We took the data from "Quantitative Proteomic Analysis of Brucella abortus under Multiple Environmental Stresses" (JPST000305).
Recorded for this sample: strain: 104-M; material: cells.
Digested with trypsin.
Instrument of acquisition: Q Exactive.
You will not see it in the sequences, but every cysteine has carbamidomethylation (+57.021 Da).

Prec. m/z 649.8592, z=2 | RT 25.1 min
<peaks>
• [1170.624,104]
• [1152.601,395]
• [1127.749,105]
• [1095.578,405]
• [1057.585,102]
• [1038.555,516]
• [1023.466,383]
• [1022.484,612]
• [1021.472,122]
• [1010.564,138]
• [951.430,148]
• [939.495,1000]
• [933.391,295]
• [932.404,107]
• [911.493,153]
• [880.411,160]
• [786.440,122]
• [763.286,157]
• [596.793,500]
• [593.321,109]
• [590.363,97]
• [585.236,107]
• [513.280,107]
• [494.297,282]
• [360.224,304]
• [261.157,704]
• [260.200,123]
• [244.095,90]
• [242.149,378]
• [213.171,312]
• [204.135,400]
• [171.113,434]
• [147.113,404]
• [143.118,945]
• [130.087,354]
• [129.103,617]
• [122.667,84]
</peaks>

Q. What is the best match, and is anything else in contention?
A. IQDRPLSEVGGK
Posterior probability: 99%

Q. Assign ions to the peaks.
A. y1-18 = 129.10; y1-17 = 130.09; y1 = 147.11; y2 = 204.14; b2 = 242.15; internal QD = 244.10; y3 = 261.16; y4 = 360.22; b4 = 513.28; y11^2+ = 593.32; y8 = 786.44; a8 = 911.49; b8 = 939.50; a9 = 1010.56; b9 = 1038.56; y10 = 1057.59; b10 = 1095.58; b11 = 1152.60

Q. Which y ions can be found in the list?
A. y1, y2, y3, y4, y8, y10 and y11.